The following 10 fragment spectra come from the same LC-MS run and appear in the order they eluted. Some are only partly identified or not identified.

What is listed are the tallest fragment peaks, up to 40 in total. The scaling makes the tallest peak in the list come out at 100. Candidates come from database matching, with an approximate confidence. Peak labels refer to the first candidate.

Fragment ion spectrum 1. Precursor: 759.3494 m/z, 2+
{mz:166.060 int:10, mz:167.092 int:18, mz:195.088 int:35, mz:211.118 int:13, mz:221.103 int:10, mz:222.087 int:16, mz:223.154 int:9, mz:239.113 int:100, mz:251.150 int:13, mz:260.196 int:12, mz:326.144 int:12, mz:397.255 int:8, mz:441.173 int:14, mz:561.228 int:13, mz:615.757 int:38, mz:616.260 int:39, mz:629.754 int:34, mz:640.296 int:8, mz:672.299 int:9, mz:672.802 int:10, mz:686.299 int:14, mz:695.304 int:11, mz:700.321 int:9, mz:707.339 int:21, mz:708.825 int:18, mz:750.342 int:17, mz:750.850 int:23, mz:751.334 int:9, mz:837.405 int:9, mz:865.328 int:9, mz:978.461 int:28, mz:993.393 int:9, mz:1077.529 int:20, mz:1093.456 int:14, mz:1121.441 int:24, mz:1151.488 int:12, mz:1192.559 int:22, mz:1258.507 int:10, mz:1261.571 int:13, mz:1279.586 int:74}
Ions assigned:
260.196	y2 +LK
397.255	y3 +H
978.461	y8
1077.529	y9 +V
1192.559	y10 +D
1279.586	y11 +S
640.296	y11 2+
708.825	y12 2+ +H
239.113	b2 +TH
326.144	b3 +S
441.173	b4 +D
865.328	b8
993.393	b9 +Q
1121.441	b10 +Q
561.228	b10 2+
1258.507	b11 +H
629.754	b11 2+
686.299	b12 2+ +L
1261.571	y11-H2O
700.321	y12-NH3 2+
221.103	b2-H2O
211.118	a2
1093.456	a10
750.342	p-H2O 2+
223.154	internal-HL-CO
251.150	internal-HL
750.850	p-H2O 2+ iso1
First choice: THSDVSSEQQHLK plus a sodium ion in place of a proton (+21.982 Da), site not determined (confidence 0.90)

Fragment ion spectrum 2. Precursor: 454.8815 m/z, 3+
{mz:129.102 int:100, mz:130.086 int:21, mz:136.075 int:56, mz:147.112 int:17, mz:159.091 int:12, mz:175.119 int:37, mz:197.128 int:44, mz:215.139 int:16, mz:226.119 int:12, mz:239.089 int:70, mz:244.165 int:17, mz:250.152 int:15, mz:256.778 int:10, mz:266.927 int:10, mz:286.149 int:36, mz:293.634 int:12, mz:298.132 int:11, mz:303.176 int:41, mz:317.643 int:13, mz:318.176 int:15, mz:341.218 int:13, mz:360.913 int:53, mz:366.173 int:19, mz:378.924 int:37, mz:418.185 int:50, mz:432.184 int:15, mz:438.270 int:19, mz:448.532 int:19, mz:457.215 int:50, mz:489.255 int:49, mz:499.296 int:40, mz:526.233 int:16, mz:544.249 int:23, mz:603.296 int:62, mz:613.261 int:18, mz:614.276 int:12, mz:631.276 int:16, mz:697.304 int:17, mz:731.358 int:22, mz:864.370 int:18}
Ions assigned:
175.119	y1 +R
303.176	y2 +Q
489.255	y3 +W
603.296	y4 +N
731.358	y5 +Q
286.149	b2 +RE
457.215	b4 +GN
544.249	b5 +S
631.276	b6 +S
526.233	b5-H2O
613.261	b6-H2O
159.091	immonium W
First choice: REGNSSQNWQR with an M+1 precursor (confidence 0.99)
Calculated monoisotopic mass: 1360.6232 Da
Share of listed intensity explained: 34%
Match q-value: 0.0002

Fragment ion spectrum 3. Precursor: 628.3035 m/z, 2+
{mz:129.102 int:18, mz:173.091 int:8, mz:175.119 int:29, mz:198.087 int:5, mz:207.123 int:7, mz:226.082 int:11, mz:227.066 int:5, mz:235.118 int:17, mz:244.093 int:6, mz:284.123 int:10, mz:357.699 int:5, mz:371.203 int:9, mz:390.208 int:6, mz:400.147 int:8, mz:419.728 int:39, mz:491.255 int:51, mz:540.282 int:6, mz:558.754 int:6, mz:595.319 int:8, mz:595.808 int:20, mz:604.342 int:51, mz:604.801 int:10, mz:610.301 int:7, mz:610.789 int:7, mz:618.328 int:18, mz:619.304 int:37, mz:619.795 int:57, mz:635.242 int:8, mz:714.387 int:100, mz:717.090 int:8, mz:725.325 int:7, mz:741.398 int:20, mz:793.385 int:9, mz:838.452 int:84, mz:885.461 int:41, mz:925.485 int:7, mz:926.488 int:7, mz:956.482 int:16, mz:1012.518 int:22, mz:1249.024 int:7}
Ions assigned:
175.119	y1 +R
390.208	y3 +SQ
491.255	y4 +T
604.342	y5 +L
741.398	y6 +H
371.203	y6 2+
838.452	y7 +P
419.728	y7 2+
925.485	y8 +S
1012.518	y9 +S
244.093	b2 +QD
226.082	b2-H2O
227.066	b2-NH3
400.147	b4-H2O
635.242	b6-NH3
619.304	p-H2O 2+
619.795	p-NH3 2+
207.123	internal-PH-CO
235.118	internal-PH
926.488	y8 iso1
First choice: QDSSPHLTSQR (confidence 0.99)
Calculated monoisotopic mass: 1254.5953 Da
Share of listed intensity explained: 60%
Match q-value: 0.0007

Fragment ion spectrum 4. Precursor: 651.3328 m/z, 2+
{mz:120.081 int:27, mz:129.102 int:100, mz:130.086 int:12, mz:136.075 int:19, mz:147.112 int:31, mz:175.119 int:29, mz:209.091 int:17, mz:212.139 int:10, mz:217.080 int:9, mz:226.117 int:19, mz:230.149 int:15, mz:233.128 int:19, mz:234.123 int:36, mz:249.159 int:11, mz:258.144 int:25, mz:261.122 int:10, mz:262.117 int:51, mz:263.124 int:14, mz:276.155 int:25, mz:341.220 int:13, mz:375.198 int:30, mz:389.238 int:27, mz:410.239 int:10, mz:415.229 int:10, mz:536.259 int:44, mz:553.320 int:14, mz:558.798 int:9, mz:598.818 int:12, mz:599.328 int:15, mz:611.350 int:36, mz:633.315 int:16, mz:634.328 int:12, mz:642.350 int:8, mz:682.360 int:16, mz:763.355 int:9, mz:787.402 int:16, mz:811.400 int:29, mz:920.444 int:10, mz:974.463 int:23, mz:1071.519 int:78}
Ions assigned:
175.119	y1 +R
553.320	y4 +QLH
682.360	y5 +E
811.400	y6 +E
974.463	y7 +Y
1071.519	y8 +P
536.259	y8 2+
230.149	b2 +KT
212.139	b2-H2O
136.075	immonium Y
First choice: KTPYEEQLHR with an M+1 precursor (confidence 0.90)
Calculated monoisotopic mass: 1299.6571 Da
Share of listed intensity explained: 30%
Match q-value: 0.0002

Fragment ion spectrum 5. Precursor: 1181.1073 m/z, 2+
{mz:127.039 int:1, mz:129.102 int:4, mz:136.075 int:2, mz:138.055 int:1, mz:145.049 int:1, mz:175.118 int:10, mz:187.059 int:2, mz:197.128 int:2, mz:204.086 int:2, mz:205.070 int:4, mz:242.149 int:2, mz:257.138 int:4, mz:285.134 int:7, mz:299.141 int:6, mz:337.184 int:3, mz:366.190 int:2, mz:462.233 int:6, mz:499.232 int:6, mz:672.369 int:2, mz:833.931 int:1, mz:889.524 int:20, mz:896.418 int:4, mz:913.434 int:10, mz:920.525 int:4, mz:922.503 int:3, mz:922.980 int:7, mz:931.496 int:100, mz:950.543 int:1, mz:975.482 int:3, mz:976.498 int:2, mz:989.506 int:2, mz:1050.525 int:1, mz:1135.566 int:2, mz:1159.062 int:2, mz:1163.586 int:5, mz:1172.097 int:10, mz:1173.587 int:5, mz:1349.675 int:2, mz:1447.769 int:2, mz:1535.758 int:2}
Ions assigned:
175.118	y1 +R
462.233	y4 +TGE
913.434	y8
931.496	y16 2+
285.134	b2 +HF
499.232	b4 +VD
1050.525	b9
1447.769	b12 +LQR
896.418	y8-NH3
1535.758	y13-NH3
922.503	y16-H2O 2+
922.980	y16-NH3 2+
366.190	b3-H2O
257.138	a2
1172.097	p-NH3 2+
197.128	internal-PV
242.149	internal-QL
First choice: HFVDPVLNQLQRPPQETGER with an M+1 precursor (confidence 0.90)
Calculated monoisotopic mass: 2359.2033 Da
Share of listed intensity explained: 70%
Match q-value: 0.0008

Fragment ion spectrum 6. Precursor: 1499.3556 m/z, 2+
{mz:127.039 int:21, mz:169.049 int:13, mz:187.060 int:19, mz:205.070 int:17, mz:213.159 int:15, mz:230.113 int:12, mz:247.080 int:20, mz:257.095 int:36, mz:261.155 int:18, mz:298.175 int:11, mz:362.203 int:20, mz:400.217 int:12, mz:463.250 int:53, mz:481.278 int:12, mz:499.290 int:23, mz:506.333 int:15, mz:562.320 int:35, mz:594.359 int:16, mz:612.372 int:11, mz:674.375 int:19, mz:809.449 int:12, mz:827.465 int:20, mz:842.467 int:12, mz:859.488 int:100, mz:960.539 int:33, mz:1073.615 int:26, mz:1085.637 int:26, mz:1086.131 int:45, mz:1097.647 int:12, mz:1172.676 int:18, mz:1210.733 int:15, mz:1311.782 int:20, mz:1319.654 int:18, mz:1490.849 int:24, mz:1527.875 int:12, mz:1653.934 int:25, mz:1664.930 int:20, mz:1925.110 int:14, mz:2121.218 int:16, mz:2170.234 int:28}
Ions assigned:
261.155	y2 +NK
362.203	y3 +T
463.250	y4 +T
562.320	y5 +V
859.488	y8 +PSI
960.539	y9 +T
1073.615	y10 +L
1172.676	y11 +V
1527.875	y14 +NQL
1664.930	y15 +H
2170.234	y20
1085.637	y20 2+
213.159	b2 +VL
499.290	b5 +TQG
612.372	b6 +I
827.465	b8 +NT
842.467	y8-NH3
481.278	b5-H2O
594.359	b6-H2O
809.449	b8-H2O
2121.218	b20-NH3
230.113	internal-TQ
298.175	internal-PSI
400.217	internal-LTQG
506.333	internal-PPVLV
1086.131	y20 2+ iso1
First choice: VLTQGINTPPVLVHNQLVLTPSIVTTNK with an M+1 precursor (confidence 0.98)
Calculated monoisotopic mass: 2995.7070 Da
Share of listed intensity explained: 70%
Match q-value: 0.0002

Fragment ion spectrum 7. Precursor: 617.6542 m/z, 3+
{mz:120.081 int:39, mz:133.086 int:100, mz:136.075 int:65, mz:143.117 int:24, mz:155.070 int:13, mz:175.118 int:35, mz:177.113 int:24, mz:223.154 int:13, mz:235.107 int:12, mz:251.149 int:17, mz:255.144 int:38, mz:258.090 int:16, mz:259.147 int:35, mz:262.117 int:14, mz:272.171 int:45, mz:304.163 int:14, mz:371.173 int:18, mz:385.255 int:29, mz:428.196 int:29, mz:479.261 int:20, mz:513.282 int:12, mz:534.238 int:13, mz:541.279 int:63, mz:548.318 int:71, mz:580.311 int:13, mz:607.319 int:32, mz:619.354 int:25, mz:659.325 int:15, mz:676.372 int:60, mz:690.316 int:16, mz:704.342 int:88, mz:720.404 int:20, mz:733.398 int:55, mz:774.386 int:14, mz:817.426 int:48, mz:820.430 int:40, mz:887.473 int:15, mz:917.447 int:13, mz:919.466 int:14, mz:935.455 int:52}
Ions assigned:
175.118	y1 +R
272.171	y2 +P
385.255	y3 +L
548.318	y4 +Y
619.354	y5 +A
676.372	y6 +G
733.398	y7 +G
820.430	y8 +S
935.455	y9 +D
428.196	b3 +(cam)-LPC(cam)
541.279	b4 +I
704.342	b5 +Y
817.426	b6 +L
255.144	y2-NH3
917.447	y9-H2O
143.117	a1
513.282	a4
235.107	internal-AY
258.090	internal-PC(cam)
371.173	internal-PC(cam)I
534.238	internal-PC(cam)IY
136.075	immonium Y
First choice: (cam)-LPC(cam)IYLVDSGGAYLPR (confidence 0.75)

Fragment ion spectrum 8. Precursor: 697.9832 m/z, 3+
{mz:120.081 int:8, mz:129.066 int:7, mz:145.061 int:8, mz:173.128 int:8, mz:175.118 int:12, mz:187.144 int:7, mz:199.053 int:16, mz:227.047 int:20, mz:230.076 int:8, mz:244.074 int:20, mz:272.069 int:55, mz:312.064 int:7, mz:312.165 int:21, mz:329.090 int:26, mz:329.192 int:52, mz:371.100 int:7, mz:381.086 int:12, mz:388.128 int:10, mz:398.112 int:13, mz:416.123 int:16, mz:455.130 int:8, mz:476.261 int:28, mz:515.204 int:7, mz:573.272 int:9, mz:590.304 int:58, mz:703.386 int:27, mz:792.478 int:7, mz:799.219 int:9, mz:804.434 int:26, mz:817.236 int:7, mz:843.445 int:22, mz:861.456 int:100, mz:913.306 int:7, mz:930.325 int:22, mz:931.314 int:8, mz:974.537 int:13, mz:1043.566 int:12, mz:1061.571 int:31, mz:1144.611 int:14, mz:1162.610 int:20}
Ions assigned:
175.118	y1 +R
329.192	y3 +PG
476.261	y4 +F
590.304	y5 +N
703.386	y6 +L
804.434	y7 +T
861.456	y8 +G
974.537	y9 +L
1061.571	y10 +S
1162.610	y11 +T
272.069	b2 +C(cam)Q(-nh3)
329.090	b3 +G
416.123	b4 +S
817.236	b8
930.325	b9 +L
312.165	y3-NH3
573.272	y5-NH3
843.445	y8-H2O
1043.566	y10-H2O
1144.611	y11-H2O
312.064	b3-NH3
398.112	b4-H2O
455.130	b5-H2O
244.074	a2
388.128	a4
145.061	internal-GS
230.076	internal-DN
120.081	immonium F
First choice: C(cam)Q(-nh3)GSGDDNLTSLGTLNFPGR (confidence 0.75)

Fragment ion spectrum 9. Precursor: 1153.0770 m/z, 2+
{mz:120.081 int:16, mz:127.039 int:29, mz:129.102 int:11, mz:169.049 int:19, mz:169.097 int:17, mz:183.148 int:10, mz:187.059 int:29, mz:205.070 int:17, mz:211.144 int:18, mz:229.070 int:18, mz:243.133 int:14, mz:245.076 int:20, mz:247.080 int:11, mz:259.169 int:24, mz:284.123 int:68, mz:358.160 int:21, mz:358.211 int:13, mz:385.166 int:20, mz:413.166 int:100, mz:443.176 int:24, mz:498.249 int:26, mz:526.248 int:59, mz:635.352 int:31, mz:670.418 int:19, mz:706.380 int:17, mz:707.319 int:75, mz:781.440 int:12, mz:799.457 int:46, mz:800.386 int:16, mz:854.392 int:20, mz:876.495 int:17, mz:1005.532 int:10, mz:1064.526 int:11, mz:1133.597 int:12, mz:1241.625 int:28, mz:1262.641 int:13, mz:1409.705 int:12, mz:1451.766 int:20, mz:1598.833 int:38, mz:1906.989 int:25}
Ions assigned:
707.319	y6
854.392	y7 +F
1064.526	y9 +PL
670.418	b6
799.457	b7 +E
1241.625	b11
1451.766	b13 +PL
1598.833	b14 +F
781.440	b7-H2O
284.123	internal-PAD
358.160	internal-DEL
358.211	internal-PLF
413.166	internal-PADE
443.176	internal-EPSE
526.248	internal-PADEL
120.081	immonium F
First choice: KLDVTIEPSEEPLFPADELY (confidence 0.90)
Calculated monoisotopic mass: 2304.1413 Da
Share of listed intensity explained: 57%
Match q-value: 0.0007

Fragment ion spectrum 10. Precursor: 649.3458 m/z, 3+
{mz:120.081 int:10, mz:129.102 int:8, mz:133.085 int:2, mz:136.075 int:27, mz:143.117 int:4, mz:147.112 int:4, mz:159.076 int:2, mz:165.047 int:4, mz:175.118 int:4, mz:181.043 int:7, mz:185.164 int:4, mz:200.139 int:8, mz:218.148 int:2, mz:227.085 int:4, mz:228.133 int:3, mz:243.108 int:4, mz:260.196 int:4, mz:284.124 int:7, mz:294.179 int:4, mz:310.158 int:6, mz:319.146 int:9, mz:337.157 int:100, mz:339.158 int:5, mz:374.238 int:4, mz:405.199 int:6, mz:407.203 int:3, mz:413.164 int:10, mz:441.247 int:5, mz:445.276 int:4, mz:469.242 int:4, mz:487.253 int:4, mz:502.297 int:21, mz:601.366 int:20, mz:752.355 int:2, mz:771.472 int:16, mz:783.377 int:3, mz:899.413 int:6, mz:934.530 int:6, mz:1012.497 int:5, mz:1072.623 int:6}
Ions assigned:
147.112	y1 +K
260.196	y2 +L
374.238	y3 +N
445.276	y4 +A
502.297	y5 +G
601.366	y6 +V
771.472	y8 +GI
934.530	y9 +Y
487.253	b4
899.413	b8
1012.497	b9 +L
129.102	y1-H2O
469.242	b4-H2O
752.355	b7-H2O
228.133	internal-VGA
243.108	internal-GAN
284.124	internal-PAD
413.164	internal-PADE
120.081	immonium F
136.075	immonium Y
First choice: EPLFPADELYGIVGANLK (confidence 0.99)
Calculated monoisotopic mass: 1945.0197 Da
Share of listed intensity explained: 47%
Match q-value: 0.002

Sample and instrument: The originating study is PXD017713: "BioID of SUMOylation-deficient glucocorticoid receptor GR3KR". The analysed material came from Homo sapiens. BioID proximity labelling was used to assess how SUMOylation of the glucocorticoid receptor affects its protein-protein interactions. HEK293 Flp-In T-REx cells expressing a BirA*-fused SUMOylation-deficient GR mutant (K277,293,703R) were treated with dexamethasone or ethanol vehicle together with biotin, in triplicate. Experimental condition: strain: Flp-In 293 T-REx; material: cells; genotype: BirA*-GR3KR SUMOylation-deficient glucocorticoid receptor (K277,293,703R), tetracycline-inducible; treatment: dexamethasone; time: 6 h; extract: Strep-Tactin biotin pull-down. The enzyme used for digestion was trypsin. Mass spectrometer: LTQ Orbitrap Elite. Fragmentation method: HCD.